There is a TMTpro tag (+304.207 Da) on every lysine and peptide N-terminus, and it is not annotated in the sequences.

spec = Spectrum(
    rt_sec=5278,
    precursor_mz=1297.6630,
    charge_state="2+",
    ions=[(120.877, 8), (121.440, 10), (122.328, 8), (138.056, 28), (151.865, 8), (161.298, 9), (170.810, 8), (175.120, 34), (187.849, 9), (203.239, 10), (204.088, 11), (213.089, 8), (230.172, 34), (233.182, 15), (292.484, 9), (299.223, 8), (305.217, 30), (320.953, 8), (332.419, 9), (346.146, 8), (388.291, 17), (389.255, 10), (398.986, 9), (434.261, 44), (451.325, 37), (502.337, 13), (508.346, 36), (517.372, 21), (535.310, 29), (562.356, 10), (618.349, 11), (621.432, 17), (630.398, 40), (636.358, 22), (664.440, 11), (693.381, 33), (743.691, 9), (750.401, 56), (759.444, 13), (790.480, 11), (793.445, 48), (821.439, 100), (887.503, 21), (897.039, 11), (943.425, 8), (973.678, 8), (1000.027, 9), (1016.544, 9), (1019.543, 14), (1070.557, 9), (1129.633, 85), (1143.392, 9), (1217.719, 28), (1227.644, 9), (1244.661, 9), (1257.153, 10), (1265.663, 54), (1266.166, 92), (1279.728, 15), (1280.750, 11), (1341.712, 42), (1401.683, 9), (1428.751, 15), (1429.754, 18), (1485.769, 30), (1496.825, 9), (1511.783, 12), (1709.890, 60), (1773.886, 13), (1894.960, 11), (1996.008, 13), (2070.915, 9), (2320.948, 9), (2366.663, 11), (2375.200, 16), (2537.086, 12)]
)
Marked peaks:
821.439 → b6
1266.166 → precursor-CH4SO^2 M+1
1129.633 → y9
1709.890 → y15-CH4SO
750.401 → b5
1265.663 → precursor-CH4SO^2
793.445 → a6
434.261 → b1
1341.712 → y11
630.398 → y5
175.120 → y1
693.381 → b4
305.217 → intact tag
535.310 → b2
636.358 → b3
887.503 → y7
1429.754 → y12 M+1
1428.751 → y12
1019.543 → b8
1996.008 → y19-CH4SO
759.444 → y6
502.337 → y4
1773.886 → y15
1511.783 → y13-CH4SO
618.349 → b3-H2O
1894.960 → y18-CH4SO
389.255 → y3
1227.644 → y10-NH3
1244.661 → y10
1016.544 → y8
346.146 → int(PTM[Oxidation])
Sequence: ETTGGAPTM[Oxidation]SPDLEQEQLTIR
Confidence in the match: high, 99%
Modified residues: oxidation on M9
Formula: C102[13C]7H181N27[15N]2O41S
Calculated mass: 2593.2866 Da
Explained intensity: 62%
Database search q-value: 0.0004
Protein: Reticulon-3 (Rtn3, Q9ES97)
Protein positions: 664-684
Organism: Mus musculus
Measured neutral mass: 2593.311 Da

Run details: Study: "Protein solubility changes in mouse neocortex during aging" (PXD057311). The biological source of the sample is Mus musculus. Recorded for this sample: run type: fraction series; material: neocortex; fraction: basic pH fraction 30. The protease here was trypsin. Tandem mass spectra were obtained on Orbitrap Exploris 480 by means of HCD fragmentation.